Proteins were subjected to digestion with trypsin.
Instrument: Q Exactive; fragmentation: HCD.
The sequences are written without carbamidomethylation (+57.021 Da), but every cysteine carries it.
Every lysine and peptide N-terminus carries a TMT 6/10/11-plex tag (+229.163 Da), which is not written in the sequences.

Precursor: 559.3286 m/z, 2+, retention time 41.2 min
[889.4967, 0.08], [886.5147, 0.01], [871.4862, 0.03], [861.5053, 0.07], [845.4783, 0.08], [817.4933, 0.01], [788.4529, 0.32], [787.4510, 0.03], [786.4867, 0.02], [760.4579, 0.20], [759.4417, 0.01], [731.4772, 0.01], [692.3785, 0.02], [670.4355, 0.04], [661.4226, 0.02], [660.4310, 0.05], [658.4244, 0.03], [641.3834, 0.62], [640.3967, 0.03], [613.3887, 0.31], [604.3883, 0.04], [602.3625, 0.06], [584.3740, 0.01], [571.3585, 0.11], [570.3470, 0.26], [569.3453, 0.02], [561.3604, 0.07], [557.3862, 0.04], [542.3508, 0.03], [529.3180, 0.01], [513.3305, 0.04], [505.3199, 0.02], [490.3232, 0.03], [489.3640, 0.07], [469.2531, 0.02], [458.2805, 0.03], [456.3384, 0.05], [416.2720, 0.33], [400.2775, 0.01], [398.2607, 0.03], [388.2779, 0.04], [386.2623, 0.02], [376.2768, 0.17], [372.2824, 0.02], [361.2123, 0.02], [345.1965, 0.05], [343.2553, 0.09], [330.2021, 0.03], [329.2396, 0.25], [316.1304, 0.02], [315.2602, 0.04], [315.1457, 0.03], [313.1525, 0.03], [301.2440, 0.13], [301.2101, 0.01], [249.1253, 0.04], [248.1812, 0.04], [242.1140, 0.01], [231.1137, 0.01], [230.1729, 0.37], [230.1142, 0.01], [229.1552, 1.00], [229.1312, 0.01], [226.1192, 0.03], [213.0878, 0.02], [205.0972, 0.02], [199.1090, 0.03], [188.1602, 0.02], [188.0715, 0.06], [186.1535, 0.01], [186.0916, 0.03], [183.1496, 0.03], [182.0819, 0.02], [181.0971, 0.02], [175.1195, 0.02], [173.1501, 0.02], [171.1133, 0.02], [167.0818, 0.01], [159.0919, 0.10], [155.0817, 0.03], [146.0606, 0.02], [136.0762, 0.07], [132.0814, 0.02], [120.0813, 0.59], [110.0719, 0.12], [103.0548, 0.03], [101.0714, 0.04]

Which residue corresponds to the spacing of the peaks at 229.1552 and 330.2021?
The gap equals 101.0469 and corresponds to threonine (T), which has a residue mass of 101.0477.

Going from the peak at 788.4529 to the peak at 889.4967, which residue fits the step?
It works out to 101.0438, which fits threonine (T) (residue mass 101.0477).

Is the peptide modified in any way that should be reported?
No reportable modification.

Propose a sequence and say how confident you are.
#1 VSPGAFTPL	firm, 99%

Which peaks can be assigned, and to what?
y2	229.16
y3	330.20
b1	329.24
b2	416.27
b3	513.33
b4	570.35
b5	641.38
b6	788.45
b7	889.50
b2-H2O	398.26
b7-H2O	871.49
a1	301.24
a2	388.28
a4	542.35
a5	613.39
a6	760.46
a7	861.51
internal PG	155.08
internal TP-CO	171.11
internal TP-H2O	181.10
internal TP	199.11
internal PGA	226.12
internal FT-H2O	231.11
internal SPG	242.11
internal FT	249.13
internal SPGA	313.15
imm F	120.08
cleaved tag	230.17

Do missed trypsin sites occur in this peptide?
No missed cleavages.

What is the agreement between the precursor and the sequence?
Calculated m/z: 559.3264; error: +4.0 ppm.

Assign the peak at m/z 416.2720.
The signal at m/z 416.2720 corresponds to b2, namely the first 2 residues (VS), charge 1+.

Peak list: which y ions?
y2 and y3.